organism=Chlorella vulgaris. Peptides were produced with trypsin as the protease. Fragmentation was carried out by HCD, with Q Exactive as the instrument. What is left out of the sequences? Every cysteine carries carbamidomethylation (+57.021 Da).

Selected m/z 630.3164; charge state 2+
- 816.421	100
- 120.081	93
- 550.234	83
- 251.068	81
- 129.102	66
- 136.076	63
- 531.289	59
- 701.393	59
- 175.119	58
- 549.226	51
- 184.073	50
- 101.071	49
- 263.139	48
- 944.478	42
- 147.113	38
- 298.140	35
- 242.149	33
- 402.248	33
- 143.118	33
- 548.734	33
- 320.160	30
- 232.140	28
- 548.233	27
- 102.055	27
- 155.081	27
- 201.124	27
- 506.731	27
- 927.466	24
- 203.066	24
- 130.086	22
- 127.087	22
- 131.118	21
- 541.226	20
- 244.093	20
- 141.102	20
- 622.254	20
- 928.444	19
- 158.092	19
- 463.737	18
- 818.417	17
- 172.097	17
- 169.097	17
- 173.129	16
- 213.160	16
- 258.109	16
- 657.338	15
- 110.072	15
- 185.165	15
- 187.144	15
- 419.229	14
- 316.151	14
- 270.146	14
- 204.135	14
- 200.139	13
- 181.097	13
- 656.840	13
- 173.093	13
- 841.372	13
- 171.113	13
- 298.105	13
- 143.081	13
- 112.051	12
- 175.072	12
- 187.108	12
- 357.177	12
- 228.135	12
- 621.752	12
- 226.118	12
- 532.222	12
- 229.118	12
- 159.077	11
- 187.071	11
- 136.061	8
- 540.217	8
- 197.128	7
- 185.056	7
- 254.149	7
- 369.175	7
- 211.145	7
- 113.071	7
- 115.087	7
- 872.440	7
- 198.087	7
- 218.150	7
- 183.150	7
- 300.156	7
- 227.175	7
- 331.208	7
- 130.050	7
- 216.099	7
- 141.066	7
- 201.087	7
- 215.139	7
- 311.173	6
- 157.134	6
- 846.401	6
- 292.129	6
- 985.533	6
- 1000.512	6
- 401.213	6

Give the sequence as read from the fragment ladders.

In neutral form, the 2+ precursor at m/z 630.3164 has a mass of 1258.618 Da.

y ladder as read from the C-terminus, with water plus a proton (19.018) as the base:
y1 175.119: +156.101 = R
y2 232.140: +57.021 = G
y3 331.208: +99.068 = V
y4 402.248: +71.040 = A
y5 531.289: +129.041 = E
y7 701.393: +170.104 = possibly A + V, or G + L/I
y8 816.421: +115.028 = D
y9 944.478: +128.057 = Q
The last y ion falls 315.15 short of MH+, which corresponds to residues not identified by this step

Starting from a proton (1.007), the b series reads from the N-terminus:
b2 203.066: +202.059 = possibly A + M, or D + S
b3 316.151: +113.085 = L/I

Result: <202.059>LQD<170.104>EAVGR, incomplete where a mass is shown. L is written for L/I.

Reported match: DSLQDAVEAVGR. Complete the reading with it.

202.059: DS, 202.059 by calculation
170.104: AV, 170.106 by calculation
The whole peptide comes to 1258.615 Da, against 1258.618 measured.

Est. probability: 0.99
Interpreted peaks: 816.421 y8; 531.289 y5; 701.393 y7; 175.119 y1; 101.071 imm(Q); 944.478 y9; 298.140 b3-18; 402.248 y4; 232.140 y2; 102.055 imm(E); 203.066 b2; 541.226 b5-18; 158.092 y1-17; 463.737 y9-18(2+); 316.151 b3; 175.072 a2; 357.177 internal LQD; 228.135 internal AVG; 185.056 b2-18; 300.156 internal AVE; 331.208 y3